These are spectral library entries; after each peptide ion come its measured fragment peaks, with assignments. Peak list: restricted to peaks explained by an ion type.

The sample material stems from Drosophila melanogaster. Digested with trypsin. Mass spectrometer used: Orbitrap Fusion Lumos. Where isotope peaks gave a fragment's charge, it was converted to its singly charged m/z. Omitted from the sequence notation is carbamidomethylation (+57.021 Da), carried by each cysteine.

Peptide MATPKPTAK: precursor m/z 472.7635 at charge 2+
```
pk 104.053 14 imm(M)
pk 129.102 100 y1-H2O+
pk 147.113 31 y1+
pk 175.090 44 a2+
pk 203.085 47 b2+
pk 304.132 21 b3+
pk 321.204 19 y6++
pk 362.722 19 y7-H2O++
pk 398.240 18 y4-H2O+
pk 416.250 55 y4+
pk 463.760 23 precursor-H2O++
pk 464.247 38 precursor-NH3++
pk 641.400 93 y6+
pk 742.446 69 y7+
pk 813.485 25 y8+
```
Est. probability: 98%

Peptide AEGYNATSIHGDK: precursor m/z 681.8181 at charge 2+
```
pk 201.087 39 b2+
pk 319.162 41 y3+
pk 456.218 52 y4+
pk 581.785 50 y11++
pk 757.382 75 y7+
pk 828.420 100 y8+
pk 942.452 61 y9+
```
Est. probability: 99%

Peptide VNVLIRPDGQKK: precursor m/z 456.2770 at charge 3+
```
pk 129.103 27 y1-H2O+
pk 130.086 12 y1-NH3+
pk 147.113 18 y1+
pk 186.124 12 a2+
pk 197.094 11 b2-NH3+
pk 214.120 42 b2+
pk 460.291 10 y4+
pk 471.283 33 y8++
pk 625.863 19 y11-NH3++
pk 1054.646 63 y9+
pk 1153.712 100 y10+
pk 1267.757 76 y11+
```
Est. probability: 99%

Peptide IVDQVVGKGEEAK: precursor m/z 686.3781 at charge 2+
```
pk 185.165 18 a2+
pk 213.160 16 b2+
pk 328.186 9 b3+
pk 343.163 9 int(VDQ)
pk 456.247 13 b4+
pk 580.306 20 y11++
pk 629.836 13 y12++
pk 718.373 30 y7+
pk 817.444 38 y8+
pk 916.515 15 y9+
pk 1159.596 29 y11+
pk 1371.745 100 precursor+
```
Est. probability: 99%

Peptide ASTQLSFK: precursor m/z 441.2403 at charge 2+
```
pk 120.081 100 imm(F)
pk 129.102 61 y1-H2O+
pk 130.086 42 y1-NH3+
pk 131.081 53 a2+
pk 147.113 71 y1+
pk 159.077 39 b2+
pk 294.182 35 y2+
pk 381.214 69 y3+
pk 494.297 77 y4+
pk 605.329 48 y5-NH3+
pk 622.359 76 y5+
pk 723.405 52 y6+
```
Est. probability: 99%

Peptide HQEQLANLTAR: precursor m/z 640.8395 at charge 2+
```
pk 249.097 12 b2-NH3+
pk 266.125 40 b2+
pk 574.328 18 y5+
pk 758.455 17 y7+
pk 886.511 25 y8+
pk 1015.553 100 y9+
pk 1143.612 39 y10+
```
Est. probability: 99%